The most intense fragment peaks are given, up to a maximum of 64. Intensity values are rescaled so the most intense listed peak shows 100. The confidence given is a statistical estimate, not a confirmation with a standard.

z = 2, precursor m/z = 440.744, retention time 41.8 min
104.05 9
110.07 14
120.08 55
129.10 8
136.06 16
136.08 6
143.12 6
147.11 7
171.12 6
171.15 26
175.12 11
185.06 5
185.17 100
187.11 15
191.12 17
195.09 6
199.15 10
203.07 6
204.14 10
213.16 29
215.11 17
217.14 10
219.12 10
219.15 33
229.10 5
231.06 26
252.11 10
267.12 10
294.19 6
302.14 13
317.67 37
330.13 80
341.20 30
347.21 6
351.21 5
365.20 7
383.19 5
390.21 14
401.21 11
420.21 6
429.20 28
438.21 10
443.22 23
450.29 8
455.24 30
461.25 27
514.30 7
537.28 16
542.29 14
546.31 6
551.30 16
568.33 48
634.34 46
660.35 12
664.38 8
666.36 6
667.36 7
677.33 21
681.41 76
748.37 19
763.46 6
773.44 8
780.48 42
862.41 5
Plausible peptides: {"FVPFSQR": "probable, 90%"}
Mods: none | Formula: C42H61N11O10 | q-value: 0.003
Assigned peaks: 120.08 is Imm-F, 175.12 is y1, 219.15 is a2, 317.67 is y5(2+), 390.21 is y3, 537.28 is y4, 634.34 is y5

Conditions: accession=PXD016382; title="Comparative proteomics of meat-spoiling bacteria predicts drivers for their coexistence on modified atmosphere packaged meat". Experimental condition: material: bacterial cells; medium: meat simulation medium; time: exponential growth phase. Enzyme used for proteolysis: trypsin. MS2 spectra: HCD, acquired on Q Exactive HF-X.